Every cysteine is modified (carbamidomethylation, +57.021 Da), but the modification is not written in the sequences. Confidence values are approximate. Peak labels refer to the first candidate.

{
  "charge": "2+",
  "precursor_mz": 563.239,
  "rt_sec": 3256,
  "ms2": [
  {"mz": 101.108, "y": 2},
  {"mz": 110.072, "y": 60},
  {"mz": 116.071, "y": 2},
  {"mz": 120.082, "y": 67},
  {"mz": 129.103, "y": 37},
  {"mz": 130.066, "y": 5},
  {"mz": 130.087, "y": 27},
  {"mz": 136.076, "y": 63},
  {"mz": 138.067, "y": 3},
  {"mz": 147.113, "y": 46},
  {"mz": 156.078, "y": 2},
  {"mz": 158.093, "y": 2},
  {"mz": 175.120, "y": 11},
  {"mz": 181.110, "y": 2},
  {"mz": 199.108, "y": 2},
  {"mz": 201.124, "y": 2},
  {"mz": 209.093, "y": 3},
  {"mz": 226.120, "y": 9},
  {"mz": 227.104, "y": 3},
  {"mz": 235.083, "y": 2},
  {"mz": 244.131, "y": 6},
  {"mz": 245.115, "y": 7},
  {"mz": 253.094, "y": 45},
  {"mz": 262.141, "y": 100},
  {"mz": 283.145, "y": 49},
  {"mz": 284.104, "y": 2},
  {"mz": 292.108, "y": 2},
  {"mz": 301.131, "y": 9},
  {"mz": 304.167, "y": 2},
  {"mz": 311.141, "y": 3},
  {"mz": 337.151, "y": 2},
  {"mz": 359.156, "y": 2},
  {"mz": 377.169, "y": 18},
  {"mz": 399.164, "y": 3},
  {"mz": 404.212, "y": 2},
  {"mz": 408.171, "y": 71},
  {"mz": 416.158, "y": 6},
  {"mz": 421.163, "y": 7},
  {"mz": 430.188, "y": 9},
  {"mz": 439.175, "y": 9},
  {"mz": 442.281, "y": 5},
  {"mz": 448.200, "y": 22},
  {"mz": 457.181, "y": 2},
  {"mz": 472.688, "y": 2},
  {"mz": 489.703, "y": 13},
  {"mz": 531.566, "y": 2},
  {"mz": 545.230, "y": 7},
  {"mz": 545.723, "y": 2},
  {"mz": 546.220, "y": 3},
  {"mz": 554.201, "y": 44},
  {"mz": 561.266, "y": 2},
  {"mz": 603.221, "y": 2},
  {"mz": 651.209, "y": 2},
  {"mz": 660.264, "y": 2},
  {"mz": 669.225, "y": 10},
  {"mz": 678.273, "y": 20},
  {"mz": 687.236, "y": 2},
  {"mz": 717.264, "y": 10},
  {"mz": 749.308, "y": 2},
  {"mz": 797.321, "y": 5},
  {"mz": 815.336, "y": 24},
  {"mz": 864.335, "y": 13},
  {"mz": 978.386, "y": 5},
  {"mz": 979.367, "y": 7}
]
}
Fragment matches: y1 +K 147.113; y2 +D 262.141; y3 +N(+0.98) 377.169; y5 +DW 678.273; y6 +H 815.336; y6^2+ 408.171; y7^2+ +Y 489.703; b2 +FY 311.141; b3 +H 448.200; b5 +DW 749.308; b6 +N(+0.98) 864.335; b7 +D 979.367; y1-H2O 129.103; y1-NH3 130.087; y2-H2O 244.131; y2-NH3 245.115; y3-H2O 359.156; y4-NH3 546.220; y5-H2O 660.264; y6-H2O 797.321; y6-H2O^2+ 399.164; b3-H2O 430.188; a2 283.145; internal HD 253.094; internal YH 301.131; internal YHD 416.158; internal HDW 439.175; internal HDWN(+0.98) 554.201; imm K 101.108; imm H 110.072; imm F 120.082; imm Y 136.076
Assignment: FYHDWN(+0.98)DK
Posterior probability: 99%
Modified residues: deamidation on N6; Intensity explained: 87%; Backbone bonds with an ion: 6 of 7; Protein: Obg-like ATPase 1 (OLA1, Q9NTK5)

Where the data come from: Origin (species): Homo sapiens. Sample details: method: Q Exactive, LC-MS/MS. The digesting enzyme was trypsin. Which fragmentation method? HCD.